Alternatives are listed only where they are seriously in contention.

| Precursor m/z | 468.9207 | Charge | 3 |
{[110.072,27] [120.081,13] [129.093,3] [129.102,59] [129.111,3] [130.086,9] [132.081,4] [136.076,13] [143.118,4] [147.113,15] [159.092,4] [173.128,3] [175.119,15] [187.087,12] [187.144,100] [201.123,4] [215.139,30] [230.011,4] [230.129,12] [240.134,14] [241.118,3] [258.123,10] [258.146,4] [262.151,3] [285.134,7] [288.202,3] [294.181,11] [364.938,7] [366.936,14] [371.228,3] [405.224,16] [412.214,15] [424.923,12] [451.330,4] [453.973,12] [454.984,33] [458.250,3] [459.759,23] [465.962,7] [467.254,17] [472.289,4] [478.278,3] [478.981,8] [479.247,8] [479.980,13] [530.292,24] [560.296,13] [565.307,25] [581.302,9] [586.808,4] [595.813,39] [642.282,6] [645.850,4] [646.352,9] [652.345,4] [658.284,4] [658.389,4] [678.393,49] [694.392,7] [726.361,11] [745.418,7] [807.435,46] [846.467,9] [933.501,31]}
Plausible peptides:
  TLAWSTSKPASAGK: almost certain, 99%
PTMs: none
Calculated monoisotopic mass: 1403.7409 Da
Precursor mass error: -0.4 ppm
Share of listed intensity explained: 42%
Bonds covered: 8 of 13
Stretches of unproven order: T1-L2, P9-G13
Assignments: {"a2": 187.144, "y1-H2O": 129.102, "y12^2+": 595.813, "y10": 933.501, "b2": 215.139, "y6": 530.292, "y10^2+": 467.254, "y1": 147.113, "y11^2+": 560.296, "y1-NH3": 130.086, "y9": 846.467, "y8": 745.418, "imm W": 159.092, "y12-H2O^2+": 586.808, "y3-NH3": 258.146, "y7": 658.389, "y10-H2O^2+": 458.250}

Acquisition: Organism(s): Homo sapiens. The spectra were recorded with HCD fragmentation.